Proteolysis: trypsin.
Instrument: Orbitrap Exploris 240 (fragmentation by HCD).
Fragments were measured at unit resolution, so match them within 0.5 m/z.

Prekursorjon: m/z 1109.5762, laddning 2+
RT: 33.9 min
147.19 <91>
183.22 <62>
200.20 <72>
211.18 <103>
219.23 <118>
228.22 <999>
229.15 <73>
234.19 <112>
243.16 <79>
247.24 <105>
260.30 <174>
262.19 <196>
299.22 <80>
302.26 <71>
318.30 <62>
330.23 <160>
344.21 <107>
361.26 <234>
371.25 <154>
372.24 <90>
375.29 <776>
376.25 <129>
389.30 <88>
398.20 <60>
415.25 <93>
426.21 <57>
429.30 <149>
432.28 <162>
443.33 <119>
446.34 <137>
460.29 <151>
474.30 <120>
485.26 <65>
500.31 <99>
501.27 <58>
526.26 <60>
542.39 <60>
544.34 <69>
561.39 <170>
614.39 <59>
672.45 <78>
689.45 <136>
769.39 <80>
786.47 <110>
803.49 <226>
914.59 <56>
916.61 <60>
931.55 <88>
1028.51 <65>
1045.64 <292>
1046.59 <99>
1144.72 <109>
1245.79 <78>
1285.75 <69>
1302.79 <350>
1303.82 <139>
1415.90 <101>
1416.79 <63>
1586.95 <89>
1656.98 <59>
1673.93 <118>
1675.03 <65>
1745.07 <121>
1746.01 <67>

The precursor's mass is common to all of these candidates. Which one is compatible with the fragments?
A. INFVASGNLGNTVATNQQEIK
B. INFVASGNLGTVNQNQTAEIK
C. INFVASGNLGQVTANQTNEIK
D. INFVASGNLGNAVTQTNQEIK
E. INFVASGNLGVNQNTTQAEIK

INFVASGNLGTVNQNQTAEIK, labeled B.

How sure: near certain
Peak labels: 147.19 = y1+; 200.20 = a2+; 211.18 = b2-NH3+; 228.22 = b2+; 243.16 = y2-NH3+; 260.30 = y2+; 371.25 = y3-H2O+; 375.29 = b3+; 376.25 = b3+ 13C; 389.30 = y3+; 443.33 = y4-NH3+; 446.34 = a4+; 460.29 = y4+; 474.30 = b4+; 544.34 = y5-NH3+; 561.39 = y5+; 614.39 = b6-H2O+; 689.45 = b7+ or y6+; 786.47 = b8-NH3+ or y7-NH3+; 803.49 = b8+ or y7+; 914.59 = y8-NH3+; 916.61 = b9+; 931.55 = y8+; 1028.51 = y9-NH3+; 1045.64 = y9+; 1046.59 = y9+ 13C; 1144.72 = y10+; 1245.79 = y11+; 1285.75 = y12-NH3+; 1302.79 = y12+; 1303.82 = y12+ 13C; 1415.90 = y13+ or b14+; 1586.95 = y15+; 1656.98 = y16-NH3+; 1673.93 = y16+; 1675.03 = y16+ 13C; 1745.07 = y17+; 1746.01 = y17+ 13C